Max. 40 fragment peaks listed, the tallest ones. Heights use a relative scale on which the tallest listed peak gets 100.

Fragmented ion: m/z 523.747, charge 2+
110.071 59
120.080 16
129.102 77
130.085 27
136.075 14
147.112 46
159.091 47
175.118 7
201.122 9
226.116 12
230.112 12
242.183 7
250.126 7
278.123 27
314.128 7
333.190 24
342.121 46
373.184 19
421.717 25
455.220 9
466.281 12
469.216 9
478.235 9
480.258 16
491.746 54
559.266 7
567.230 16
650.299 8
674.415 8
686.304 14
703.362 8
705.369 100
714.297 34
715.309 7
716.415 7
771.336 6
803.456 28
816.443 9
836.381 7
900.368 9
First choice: M(+15.99)GHPQFWK [99%]
Modifications: oxidation on M1 | Intensity explained: 81% | Bond coverage: 5 of 7 | Protein: D-glutamate cyclase, mitochondrial (DGLUCY, Q7Z3D6) | Protein positions: 87-94 | Protein's organism: Homo sapiens | Observed mass: 1045.479 Da
Ion assignments:
110.071  immonium H
120.080  immonium F
129.102  y1-H2O
130.085  y1-NH3
147.112  y1
159.091  immonium W
226.116  internal PQ
278.123  b3-CH4SO
314.128  a3
333.190  y2
342.121  b3
373.184  internal PQF
421.717  y6++
480.258  y3
491.746  p-CH4SO++
559.266  internal PQFW
567.230  b5
650.299  b6-CH4SO
686.304  a6
705.369  y5
714.297  b6
836.381  b7-CH4SO
900.368  b7

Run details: organism=Homo sapiens. The digesting enzyme was trypsin. How were the ions fragmented? By HCD.